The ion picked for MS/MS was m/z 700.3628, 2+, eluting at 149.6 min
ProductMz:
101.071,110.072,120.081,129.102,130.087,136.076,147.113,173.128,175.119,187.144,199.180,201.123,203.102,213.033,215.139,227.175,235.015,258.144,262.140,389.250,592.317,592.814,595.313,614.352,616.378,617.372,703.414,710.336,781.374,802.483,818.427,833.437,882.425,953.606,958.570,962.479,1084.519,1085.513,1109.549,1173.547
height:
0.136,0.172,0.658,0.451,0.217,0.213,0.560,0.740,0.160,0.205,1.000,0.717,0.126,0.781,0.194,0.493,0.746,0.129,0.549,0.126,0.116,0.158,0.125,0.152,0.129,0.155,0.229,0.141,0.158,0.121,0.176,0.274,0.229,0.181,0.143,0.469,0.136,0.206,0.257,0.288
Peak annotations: 120.08 -> imm(F), 129.10 -> y(1)-H2O, 130.09 -> y(1)-NH3, 147.11 -> y(1), 199.18 -> a(2), 227.18 -> b(2), 258.14 -> LSG internal, 595.31 -> y(5), 710.34 -> y(6), 781.37 -> y(7), 818.43 -> y(8)-CH4SO, 882.43 -> y(8), 1109.55 -> y(11)-CH4SO, 1173.55 -> y(11)
Likeliest peptide: LLSGFTADTSM[+15.9949]LK
Est. probability: 99%
Monoisotopic mass: 1398.7065 Da
Mass error: +3.3 ppm
Bonds covered: 6 of 12
Measured neutral mass: 1398.711 Da
Residues the ladder does not order: S3-F5, T9-L12

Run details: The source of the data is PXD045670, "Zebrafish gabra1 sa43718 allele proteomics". The sample was sourced from Danio rerio. Proteomics of whole brain homogenates from zebrafish larvae carrying the gabra1 sa43718 nonsense allele compared with wildtype siblings. Pools of nine brains per genotype with two biological replicates were analysed to find proteins with abnormal expression after loss of gabra1 function. TCA precipitation, PreOmics iST tryptic digestion, C18 nanoLC (180 min gradient), Q Exactive Plus DDA top10 positive mode, label-free spectral counts. Sample details: material: whole brain homogenate. Digested with trypsin.